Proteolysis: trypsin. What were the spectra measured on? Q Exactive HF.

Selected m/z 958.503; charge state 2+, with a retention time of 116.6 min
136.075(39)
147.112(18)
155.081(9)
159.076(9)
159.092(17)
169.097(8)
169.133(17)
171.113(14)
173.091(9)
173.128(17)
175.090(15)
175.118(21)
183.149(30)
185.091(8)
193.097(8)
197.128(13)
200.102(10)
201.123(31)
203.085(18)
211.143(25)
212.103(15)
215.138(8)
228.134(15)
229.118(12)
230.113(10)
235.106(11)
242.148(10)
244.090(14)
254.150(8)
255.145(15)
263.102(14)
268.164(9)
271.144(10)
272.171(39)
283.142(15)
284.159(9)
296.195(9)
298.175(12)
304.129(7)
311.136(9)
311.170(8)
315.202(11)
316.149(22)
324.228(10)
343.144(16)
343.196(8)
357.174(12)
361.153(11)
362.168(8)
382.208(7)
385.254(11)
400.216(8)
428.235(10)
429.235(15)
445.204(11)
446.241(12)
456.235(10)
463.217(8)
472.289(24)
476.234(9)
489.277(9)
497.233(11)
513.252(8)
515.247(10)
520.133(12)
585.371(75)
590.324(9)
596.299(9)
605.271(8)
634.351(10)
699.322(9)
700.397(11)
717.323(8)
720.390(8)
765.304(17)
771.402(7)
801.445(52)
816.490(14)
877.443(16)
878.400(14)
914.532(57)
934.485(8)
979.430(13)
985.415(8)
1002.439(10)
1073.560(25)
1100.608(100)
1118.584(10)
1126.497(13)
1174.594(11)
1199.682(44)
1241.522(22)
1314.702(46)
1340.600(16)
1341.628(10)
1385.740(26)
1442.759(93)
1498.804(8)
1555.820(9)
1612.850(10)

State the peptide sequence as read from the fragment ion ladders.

The neutral mass of the precursor (m/z 958.503, 2+) is 1914.991 Da.

y ions read from the C-terminal end; the starting point is water plus a proton (19.018):
y1 175.118: +156.100 = R
y2 272.171: +97.053 = P
y3 385.254: +113.083 = L/I
y4 472.289: +87.035 = S
y5 585.371: +113.082 = L/I
y6 700.397: +115.026 = D
y7 801.445: +101.048 = T
y8 914.532: +113.087 = L/I
y9 1100.608: +186.076 = W
y10 1199.682: +99.074 = V
y11 1314.702: +115.020 = D
y12 1385.740: +71.038 = A
y13 1442.759: +57.019 = G
Between the last y ion and the whole peptide (MH+): 473.24 = unidentified residues

b ladder, starting at 1.007 for a proton, read from the N-terminus:
b2 203.085: +202.078 = a gap that could be A + M, or D + S, or T + T
b3 304.129: +101.044 = T
b4 361.153: +57.024 = G
b? 717.323: +356.170 = unidentified residues

From b 361.153, y 1442.759 and the neutral mass: 113.09 = L/I

That gives <gap 202.078>TGLGADVWLTDLSLPR; these steps do not settle the rest. Mass does not tell L from I, so L stands for either.

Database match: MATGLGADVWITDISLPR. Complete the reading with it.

MA accounts for the 202.078 gap (calc. 202.078).
The peptide's calculated mass is 1914.987 Da.

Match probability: 99%
Fragment assignments:
175.118 y(1)
272.171 y(2)
385.254 y(3)
472.289 y(4)
585.371 y(5)
700.397 y(6)
801.445 y(7)
914.532 y(8)
1100.608 y(9)
1199.682 y(10)
1314.702 y(11)
1385.740 y(12)
1442.759 y(13)
203.085 b(2)
304.129 b(3)
361.153 b(4)
717.323 b(8)
255.145 y(2)-NH3
343.144 b(4)-H2O
513.252 b(6)-H2O
175.090 a(2)
155.081 internal AT-H2O
159.076 internal TG
171.113 internal GL
173.091 internal AT
173.128 internal IS-CO
183.149 internal LP-CO
197.128 internal IT-H2O
201.123 internal IS
211.143 internal LP
212.103 internal ATG-H2O
215.138 internal IT
228.134 internal GLG
229.118 internal DI
230.113 internal ATG
242.148 internal LGA
244.090 internal GAD
298.175 internal SLP
316.149 internal DIS
343.196 internal ATGL
357.174 internal LGAD
429.235 internal DISL
159.092 Imm-W
Probable co-eluting peptide: GAALSQNDNMLQMPIITPVSAETWGVK, 3+, precursor 957.82. Ions: y(1) 147.112, b(3) 200.102, b(5) 400.216, y(8) 877.443, y(10) 1073.560